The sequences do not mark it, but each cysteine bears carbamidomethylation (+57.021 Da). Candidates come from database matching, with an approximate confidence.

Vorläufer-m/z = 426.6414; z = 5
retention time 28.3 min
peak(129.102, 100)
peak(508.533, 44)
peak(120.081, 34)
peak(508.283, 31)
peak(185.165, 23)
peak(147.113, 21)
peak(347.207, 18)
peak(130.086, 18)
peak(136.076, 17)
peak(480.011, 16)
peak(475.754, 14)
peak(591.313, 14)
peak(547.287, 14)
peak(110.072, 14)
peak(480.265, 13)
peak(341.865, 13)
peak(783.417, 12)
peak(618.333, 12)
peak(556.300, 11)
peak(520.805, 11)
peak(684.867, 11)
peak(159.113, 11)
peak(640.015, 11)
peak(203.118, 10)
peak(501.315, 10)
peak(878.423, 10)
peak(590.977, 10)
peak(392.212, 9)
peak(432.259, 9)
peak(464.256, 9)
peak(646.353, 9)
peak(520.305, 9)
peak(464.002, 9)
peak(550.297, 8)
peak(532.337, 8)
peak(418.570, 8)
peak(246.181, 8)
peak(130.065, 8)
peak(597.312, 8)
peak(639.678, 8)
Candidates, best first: {"VLKEYKDVDKKHVDWVK": 0.99}
Chemical formula: C99H157N25O27 | Precursor mass error: +1.2 ppm | Intensity explained: 52% | Bond coverage: 10 of 16 | From protein: Adenylyl cyclase-associated protein 1 (CAP1, Q01518) | Location: 168-184 | Observed mass: 2128.171 Da | Order not fixed by the main ion series: V1-L2, K3-K6, V8-D9
Interpreted peaks:
* 129.102 = y1-H2O+
* 185.165 = a2+
* 147.113 = y1+
* 347.207 = y8+++
* 130.086 = y1-NH3+
* 136.076 = immonium Y
* 547.287 = y4+
* 110.072 = immonium H
* 783.417 = y6+
* 520.805 = y8++ isotope
* 684.867 = y11++
* 640.015 = y15+++ isotope
* 392.212 = y6++
* 432.259 = y3+
* 646.353 = y5+
* 520.305 = y8++
* 418.570 = y10+++
* 246.181 = y2+
* 639.678 = y15+++

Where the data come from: The sample under study is from Homo sapiens. Sample details: extract: whole proteome; method: triplex SILAC (light/medium/heavy), basic reversed-phase fractionation, Q Exactive; silac mix: light DMSO, medium lenalidomide 1 uM, heavy lenalidomide 10 uM; fraction: 06. The digest was prepared with trypsin. The fragmentation method was HCD.